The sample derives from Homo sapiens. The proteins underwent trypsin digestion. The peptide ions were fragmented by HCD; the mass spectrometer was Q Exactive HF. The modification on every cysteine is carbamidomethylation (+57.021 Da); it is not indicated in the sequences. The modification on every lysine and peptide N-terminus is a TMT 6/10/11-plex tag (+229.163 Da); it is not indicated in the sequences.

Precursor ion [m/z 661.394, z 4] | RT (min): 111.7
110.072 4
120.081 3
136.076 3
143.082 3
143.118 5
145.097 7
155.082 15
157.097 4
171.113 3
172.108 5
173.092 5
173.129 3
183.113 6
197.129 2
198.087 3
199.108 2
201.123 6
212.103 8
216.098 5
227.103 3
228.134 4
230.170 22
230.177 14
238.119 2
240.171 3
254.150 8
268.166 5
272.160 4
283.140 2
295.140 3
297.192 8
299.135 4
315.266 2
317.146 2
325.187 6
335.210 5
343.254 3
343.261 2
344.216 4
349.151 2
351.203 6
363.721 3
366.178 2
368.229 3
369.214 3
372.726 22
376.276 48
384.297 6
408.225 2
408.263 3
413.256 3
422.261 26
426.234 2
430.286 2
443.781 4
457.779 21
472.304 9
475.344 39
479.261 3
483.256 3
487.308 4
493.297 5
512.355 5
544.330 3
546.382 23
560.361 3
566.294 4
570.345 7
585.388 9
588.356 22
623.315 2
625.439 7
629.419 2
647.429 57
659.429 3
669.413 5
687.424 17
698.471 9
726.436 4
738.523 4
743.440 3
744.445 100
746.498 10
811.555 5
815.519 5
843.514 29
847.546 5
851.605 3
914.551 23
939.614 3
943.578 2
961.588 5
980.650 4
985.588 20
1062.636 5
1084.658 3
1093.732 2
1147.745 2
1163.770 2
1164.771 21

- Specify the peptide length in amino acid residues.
  Residue count: 24.

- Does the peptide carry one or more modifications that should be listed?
  No, there is none to report.

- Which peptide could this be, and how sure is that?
  LSGTVGVAAVTAGPGLTNTVTAVK, almost certain, 99%

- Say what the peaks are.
  AA internal at 143.082; VA-CO internal at 143.118; TA-CO internal at 145.097; GP internal at 155.082; VG internal at 157.097; VA internal at 171.113; TA internal at 173.092; TV-CO internal at 173.129; TV-H2O internal at 183.113; TN-H2O internal at 198.087; TV internal at 201.123; GPG internal at 212.103; TN internal at 216.098; GVA internal at 228.134; intact tag at 230.170; AVT-H2O internal at 254.150; PGL internal at 268.166; AVT internal at 272.160; AGPG internal at 283.140; TNT-H2O internal at 299.135; TNT internal at 317.146; GPGL internal at 325.187; b1 at 343.254; PGLT internal at 369.214; y1 at 376.276; b2 at 430.286; y2 at 475.344; PGLTN internal at 483.256; b3 at 487.308; y3 at 546.382; a4 at 560.361; b4-H2O at 570.345; b4 at 588.356; y4-H2O at 629.419; y4 at 647.429; a5 at 659.429; b5-H2O at 669.413; b5 at 687.424; b6-H2O at 726.436; b6 at 744.445; y5 at 746.498; a7 at 815.519; b7 at 843.514; y6 at 847.546; b8 at 914.551; y7-H2O at 943.578; y7 at 961.588; b9 at 985.588; y8 at 1062.636; b10 at 1084.658